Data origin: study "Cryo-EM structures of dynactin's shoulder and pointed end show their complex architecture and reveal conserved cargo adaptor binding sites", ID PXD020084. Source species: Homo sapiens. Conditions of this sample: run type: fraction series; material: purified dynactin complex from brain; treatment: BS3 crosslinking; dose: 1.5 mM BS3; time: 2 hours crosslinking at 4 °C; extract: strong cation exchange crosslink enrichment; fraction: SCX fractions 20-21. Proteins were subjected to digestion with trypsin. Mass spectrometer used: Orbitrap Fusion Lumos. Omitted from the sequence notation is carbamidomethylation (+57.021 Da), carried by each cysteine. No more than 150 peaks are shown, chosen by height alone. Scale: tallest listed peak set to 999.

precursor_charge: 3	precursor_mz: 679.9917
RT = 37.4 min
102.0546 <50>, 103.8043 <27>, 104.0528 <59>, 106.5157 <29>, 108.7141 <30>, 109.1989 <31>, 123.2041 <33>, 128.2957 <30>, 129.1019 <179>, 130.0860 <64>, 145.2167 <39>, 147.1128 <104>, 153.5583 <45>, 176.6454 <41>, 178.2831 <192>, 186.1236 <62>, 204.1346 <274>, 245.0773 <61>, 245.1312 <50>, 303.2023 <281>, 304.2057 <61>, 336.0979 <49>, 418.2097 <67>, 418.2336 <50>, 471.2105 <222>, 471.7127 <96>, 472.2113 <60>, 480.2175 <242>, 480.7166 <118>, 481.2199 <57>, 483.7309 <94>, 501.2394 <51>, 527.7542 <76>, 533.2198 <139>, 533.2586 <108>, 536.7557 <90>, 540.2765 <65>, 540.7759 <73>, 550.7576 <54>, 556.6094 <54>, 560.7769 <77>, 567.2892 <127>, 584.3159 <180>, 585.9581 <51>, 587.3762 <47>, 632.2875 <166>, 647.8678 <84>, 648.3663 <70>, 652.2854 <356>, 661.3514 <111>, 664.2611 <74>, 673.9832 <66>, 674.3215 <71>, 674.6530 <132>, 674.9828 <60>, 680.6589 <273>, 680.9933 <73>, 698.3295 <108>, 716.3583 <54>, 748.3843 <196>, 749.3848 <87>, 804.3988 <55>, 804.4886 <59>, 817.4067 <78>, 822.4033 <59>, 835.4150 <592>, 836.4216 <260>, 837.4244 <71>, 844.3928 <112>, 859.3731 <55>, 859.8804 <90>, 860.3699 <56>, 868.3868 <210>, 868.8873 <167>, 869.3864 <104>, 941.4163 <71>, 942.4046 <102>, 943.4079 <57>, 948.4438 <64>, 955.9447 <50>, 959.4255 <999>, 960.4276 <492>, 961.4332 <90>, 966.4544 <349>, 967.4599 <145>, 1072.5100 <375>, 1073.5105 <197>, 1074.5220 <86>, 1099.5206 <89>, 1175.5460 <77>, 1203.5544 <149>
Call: QLRADMEDLMSSKDDVGK - 99%
Chemical formula: C82H140N24O32S2; Precursor mass error: +1.3 ppm; Explained intensity: 77%; Backbone bonds with an ion: 12 of 17; Source protein: Myosin-10 (MYH10, P35580); Protein's organism: Homo sapiens
Peak labels:
* 102.0546 = E immonium
* 104.0528 = M immonium
* 129.1019 = y1-18
* 130.0860 = y1-17
* 147.1128 = y1
* 186.1236 = y2-18
* 204.1346 = y2
* 245.0773 = int(ED)
* 245.1312 = int(LM)
* 303.2023 = y3
* 304.2057 = y3 M+1
* 418.2097 = y8^2
* 418.2336 = y4
* 471.2105 = b8-18^2
* 471.7127 = b8-18^2 M+1
* 472.2113 = b8-18^2 M+2
* 480.2175 = b8^2
* 480.7166 = b8^2 M+1
* 481.2199 = b8^2 M+2
* 483.7309 = y9^2
* 527.7542 = b9-18^2
* 533.2586 = y5
* 536.7557 = b9^2
* 540.2765 = y10^2
* 540.7759 = y10^2 M+1
* 567.2892 = b5-17
* 584.3159 = b5
* 661.3514 = y6
* 673.9832 = parent-18^3
* 674.3215 = parent-18^3 M+1
* 674.6530 = parent-18^3 M+2
* 674.9828 = parent-18^3 M+3
* 698.3295 = b6-17
* 748.3843 = y7
* 749.3848 = y7 M+1
* 817.4067 = y8-18
* 835.4150 = y8
* 836.4216 = y8 M+1
* 837.4244 = y8 M+2
* 844.3928 = b7
* 859.3731 = b15-18^2
* 859.8804 = b15-17^2
* 868.3868 = b15^2
* 868.8873 = b15^2 M+1
* 869.3864 = b15^2 M+2
* 941.4163 = b8-18
* 942.4046 = b8-17
* 943.4079 = b8-17 M+1
* 948.4438 = y9-18
* 959.4255 = b8
* 960.4276 = b8 M+1
* 961.4332 = b8 M+2
* 966.4544 = y9
* 967.4599 = y9 M+1
* 1072.5100 = b9
* 1073.5105 = b9 M+1
* 1074.5220 = b9 M+2
* 1203.5544 = b10